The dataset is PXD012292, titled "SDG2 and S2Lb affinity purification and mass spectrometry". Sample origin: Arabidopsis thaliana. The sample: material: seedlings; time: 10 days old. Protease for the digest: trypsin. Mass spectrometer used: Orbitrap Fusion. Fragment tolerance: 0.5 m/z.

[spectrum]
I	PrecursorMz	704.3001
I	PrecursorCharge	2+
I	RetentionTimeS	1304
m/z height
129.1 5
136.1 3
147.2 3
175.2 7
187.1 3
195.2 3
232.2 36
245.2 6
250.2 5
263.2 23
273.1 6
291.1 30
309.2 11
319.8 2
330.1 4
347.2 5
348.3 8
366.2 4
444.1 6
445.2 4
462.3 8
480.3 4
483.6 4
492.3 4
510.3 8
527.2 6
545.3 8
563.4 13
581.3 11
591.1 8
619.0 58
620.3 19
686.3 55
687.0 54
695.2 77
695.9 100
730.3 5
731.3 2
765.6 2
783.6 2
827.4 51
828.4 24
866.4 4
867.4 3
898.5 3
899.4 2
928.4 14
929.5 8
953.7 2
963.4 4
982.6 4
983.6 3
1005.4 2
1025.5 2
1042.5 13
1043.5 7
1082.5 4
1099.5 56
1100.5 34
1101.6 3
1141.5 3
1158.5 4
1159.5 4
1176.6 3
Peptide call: (+42.01)-EHGNTPGYYDGR (prob. 0.75)
Identified fragments:
y1 175.2
y2 232.2
y3 347.2
y4 510.3
y6 730.3
y7 827.4
y8 928.4
y9 1042.5
y10 1099.5
y11(2+) 619.0
b2 309.2
b3 366.2
b4 480.3
b5 581.3
b8 898.5
b10 1176.6
y3-17 330.1
y4-18 492.3
y9-17 1025.5
y10-17 1082.5
b2-18 291.1
b3-18 348.3
b4-18 462.3
b5-18 563.4
b10-18 1158.5
b10-17 1159.5
p-18(2+) 695.2
immonium Y 136.1
y6 isotope 731.3
y7 isotope 828.4
y8 isotope 929.5
y10 isotope 1100.5